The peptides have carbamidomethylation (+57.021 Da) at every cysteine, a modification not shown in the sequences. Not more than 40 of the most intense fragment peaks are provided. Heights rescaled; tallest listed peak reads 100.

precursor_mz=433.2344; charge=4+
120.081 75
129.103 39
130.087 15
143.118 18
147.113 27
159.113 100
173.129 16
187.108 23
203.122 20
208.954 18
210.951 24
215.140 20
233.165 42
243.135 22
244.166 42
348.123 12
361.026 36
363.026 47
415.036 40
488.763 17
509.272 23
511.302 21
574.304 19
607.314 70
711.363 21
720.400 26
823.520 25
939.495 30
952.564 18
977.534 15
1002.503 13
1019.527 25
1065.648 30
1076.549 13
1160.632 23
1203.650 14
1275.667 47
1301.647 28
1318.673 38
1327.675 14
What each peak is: 147.11 (y_1) | 244.17 (y_2) | 574.30 (y_5) | 711.36 (y_6) | 1019.53 (y_8) | 1203.65 (y_10) | 1318.67 (y_11) | 129.10 (y_1-H2O) | 130.09 (y_1-NH3) | 1002.50 (y_8-NH3) | 1301.65 (y_11-NH3) | 509.27 (b_5-H2O)
Match: QGLLDALHK[Carbamyl]HGCLPK
Match confidence: fair

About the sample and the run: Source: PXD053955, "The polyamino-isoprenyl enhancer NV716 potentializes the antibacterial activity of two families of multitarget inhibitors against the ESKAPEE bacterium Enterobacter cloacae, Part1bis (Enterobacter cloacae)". The sample material stems from Enterobacter cloacae. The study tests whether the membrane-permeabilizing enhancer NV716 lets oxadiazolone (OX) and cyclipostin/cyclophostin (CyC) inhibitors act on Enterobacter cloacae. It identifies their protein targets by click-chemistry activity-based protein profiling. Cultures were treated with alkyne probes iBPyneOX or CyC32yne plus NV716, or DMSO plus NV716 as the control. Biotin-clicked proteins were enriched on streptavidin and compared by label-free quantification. Conditions of this sample: strain: ATCC 23355; material: cell lysate; extract: streptavidin enrichment of click-labelled proteins. The proteins had been digested by trypsin. MS instrument: Q Exactive Plus. Fragment peaks have been charge-reduced to 1+ wherever their charge could be determined.